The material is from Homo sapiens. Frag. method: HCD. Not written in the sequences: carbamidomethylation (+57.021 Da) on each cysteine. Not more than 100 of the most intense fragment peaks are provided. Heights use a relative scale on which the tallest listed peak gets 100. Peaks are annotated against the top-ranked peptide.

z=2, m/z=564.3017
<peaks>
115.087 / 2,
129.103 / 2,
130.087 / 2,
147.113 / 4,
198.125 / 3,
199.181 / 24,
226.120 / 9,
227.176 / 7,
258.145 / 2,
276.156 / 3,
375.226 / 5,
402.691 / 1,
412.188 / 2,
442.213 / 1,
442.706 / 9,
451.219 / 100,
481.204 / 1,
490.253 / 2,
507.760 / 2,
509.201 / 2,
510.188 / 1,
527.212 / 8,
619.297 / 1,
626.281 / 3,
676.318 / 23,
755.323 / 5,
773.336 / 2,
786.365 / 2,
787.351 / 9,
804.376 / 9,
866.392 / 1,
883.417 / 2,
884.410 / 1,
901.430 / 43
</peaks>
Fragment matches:
147.113  y1 +K
276.156  y2 +E
375.226  y3 +V
490.253  y4 +D
619.297  y5 +E
676.318  y6 +G
804.376  y7 +Q
402.691  y7^2
901.430  y8 +P
451.219  y8^2
507.760  y9^2 +L
227.176  b2 +LL
129.103  y1-18
130.087  y1-17
258.145  y2-18
786.365  y7-18
787.351  y7-17
883.417  y8-18
884.410  y8-17
442.213  y8-18^2
442.706  y8-17^2
199.181  a2
198.125  int. PQ-28
226.120  int. PQ
527.212  int. PQGED
626.281  int. PQGEDV
Peptide candidates:
  LLPQGEDVEK [firm, 99%]
Formula: C49H82N12O18; Theoretical neutral mass: 1126.5870 Da; Intensity explained: 95%; Source protein: m7GpppN-mRNA hydrolase (DCP2, Q8IU60); Organism: Homo sapiens; Order taken from the database: none